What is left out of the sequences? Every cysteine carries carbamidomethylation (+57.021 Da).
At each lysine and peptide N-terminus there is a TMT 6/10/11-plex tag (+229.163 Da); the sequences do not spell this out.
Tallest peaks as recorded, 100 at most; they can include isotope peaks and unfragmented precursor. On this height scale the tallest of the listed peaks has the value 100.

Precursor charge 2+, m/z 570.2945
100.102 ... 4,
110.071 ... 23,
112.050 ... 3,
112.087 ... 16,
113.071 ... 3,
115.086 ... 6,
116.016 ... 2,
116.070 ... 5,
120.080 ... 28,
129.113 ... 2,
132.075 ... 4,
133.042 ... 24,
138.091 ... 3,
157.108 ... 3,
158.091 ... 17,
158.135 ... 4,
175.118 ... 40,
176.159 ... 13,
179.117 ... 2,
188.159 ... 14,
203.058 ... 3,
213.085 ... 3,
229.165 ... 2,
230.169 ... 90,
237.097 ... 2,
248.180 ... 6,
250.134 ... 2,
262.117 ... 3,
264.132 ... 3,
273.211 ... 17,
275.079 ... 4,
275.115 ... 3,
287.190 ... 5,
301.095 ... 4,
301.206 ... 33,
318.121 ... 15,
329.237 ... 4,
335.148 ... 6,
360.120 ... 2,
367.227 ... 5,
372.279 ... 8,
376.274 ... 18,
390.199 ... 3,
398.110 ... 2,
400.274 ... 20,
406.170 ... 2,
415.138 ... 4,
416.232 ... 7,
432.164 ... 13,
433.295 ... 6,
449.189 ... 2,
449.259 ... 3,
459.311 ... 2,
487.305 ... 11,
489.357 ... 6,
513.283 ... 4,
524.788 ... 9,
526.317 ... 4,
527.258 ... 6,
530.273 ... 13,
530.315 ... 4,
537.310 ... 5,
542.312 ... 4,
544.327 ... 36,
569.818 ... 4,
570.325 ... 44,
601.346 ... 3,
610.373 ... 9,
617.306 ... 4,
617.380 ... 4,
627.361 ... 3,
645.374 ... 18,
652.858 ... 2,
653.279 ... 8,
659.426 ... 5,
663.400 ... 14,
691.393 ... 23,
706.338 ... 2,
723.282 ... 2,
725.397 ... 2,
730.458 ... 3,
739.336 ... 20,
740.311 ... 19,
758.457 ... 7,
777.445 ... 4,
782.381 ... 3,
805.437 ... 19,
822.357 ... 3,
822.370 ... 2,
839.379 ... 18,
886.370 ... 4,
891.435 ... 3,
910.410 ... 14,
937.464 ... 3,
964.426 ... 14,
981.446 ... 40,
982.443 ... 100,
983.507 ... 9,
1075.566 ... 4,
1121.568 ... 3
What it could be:
#1 AVSGFNCR: 99%
PTMs: only the fixed ones
Calculated mass: 1138.5756 Da
Mass error: -1.0 ppm
Cleavages seen: 7 of 7
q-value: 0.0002
Protein: Matrin-type domain-containing protein (NEMVEDRAFT_v1g238693, A7RJ77)
Position in protein: 648-655
Protein's organism: Nematostella vectensis
Measured neutral mass: 1138.574 Da
Stretches of unproven order: none
Fragment annotation: 112.087 = immonium R-NH3, 120.080 = immonium F, 129.113 = immonium R, 133.042 = immonium C(cam), 157.108 = y1-H2O, 158.091 = y1-NH3, 175.118 = y1, 230.169 = tag ion, 273.211 = a1, 301.206 = b1, 318.121 = y2-NH3, 335.148 = y2, 372.279 = a2, 400.274 = b2, 406.170 = internal-SGFN, 432.164 = y3-NH3, 449.189 = y3, 459.311 = a3, 487.305 = b3, 526.317 = b4-H2O, 544.327 = b4, 653.279 = y5, 663.400 = a5, 691.393 = b5, 723.282 = y6-NH3, 740.311 = y6, 777.445 = a6, 805.437 = b6, 822.357 = y7-NH3, 839.379 = y7

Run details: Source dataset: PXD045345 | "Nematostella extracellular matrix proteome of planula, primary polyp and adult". This one is from Nematostella vectensis. Sample details: material: decellularized mesoglea (extracellular matrix). The proteins underwent trypsin digestion. The mass spectrometer was Q Exactive.